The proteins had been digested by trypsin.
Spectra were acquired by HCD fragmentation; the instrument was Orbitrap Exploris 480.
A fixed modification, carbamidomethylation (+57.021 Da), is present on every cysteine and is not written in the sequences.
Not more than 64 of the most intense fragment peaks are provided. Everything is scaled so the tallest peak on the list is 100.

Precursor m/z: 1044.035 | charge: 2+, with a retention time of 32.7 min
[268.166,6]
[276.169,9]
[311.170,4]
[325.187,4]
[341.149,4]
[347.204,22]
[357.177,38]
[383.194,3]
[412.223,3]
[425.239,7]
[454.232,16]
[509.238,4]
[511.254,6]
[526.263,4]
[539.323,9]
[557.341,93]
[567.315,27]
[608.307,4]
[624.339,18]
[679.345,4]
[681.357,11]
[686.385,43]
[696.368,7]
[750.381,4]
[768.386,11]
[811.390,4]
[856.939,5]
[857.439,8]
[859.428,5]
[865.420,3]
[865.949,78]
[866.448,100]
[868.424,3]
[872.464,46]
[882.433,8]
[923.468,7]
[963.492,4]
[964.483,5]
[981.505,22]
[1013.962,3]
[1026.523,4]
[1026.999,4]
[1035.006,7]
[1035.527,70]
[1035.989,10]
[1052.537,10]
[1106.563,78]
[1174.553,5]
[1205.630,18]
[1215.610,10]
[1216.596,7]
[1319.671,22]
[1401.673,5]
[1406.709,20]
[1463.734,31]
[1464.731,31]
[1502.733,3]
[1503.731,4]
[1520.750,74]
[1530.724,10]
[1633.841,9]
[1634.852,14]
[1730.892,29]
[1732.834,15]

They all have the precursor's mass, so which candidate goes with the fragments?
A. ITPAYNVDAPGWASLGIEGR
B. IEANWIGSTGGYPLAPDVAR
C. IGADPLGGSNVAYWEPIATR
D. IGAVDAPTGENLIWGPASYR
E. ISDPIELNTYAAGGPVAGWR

IGADPLGGSNVAYWEPIATR (C). Totals of matched b and y ions: 0 for A, 0 for B, 28 for C, 3 for D and 2 for E.

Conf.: 0.99
Interpreted peaks:
866.448: y16^2 M+1
557.341: y5
865.949: y16^2
1106.563: y9
1520.750: y14
1035.527: y8
872.464: y7
686.385: y6
357.177: b4
1464.731: y13 M+1
1463.734: y13
1730.892: y16
567.315: b6
981.505: b11
347.204: y3
1319.671: y11
1406.709: y12
624.339: b7
1205.630: y10
454.232: b5
1634.852: y15 M+1
768.386: b9
681.357: b8
1052.537: b12
1215.610: b13
1530.724: b15
276.169: y2
1633.841: y15
539.323: a6
882.433: b10
857.439: y16-NH3^2
923.468: y17^2
268.166: internal-PLG
1401.673: b14
856.939: y16-H2O^2
964.483: b11-NH3
963.492: b11-H2O
325.187: internal-PLGG
341.149: internal-GADP
1503.731: y14-NH3
526.263: internal-WEPI
750.381: b9-H2O
383.194: internal-DPLG
1502.733: y14-H2O
412.223: internal-PLGGS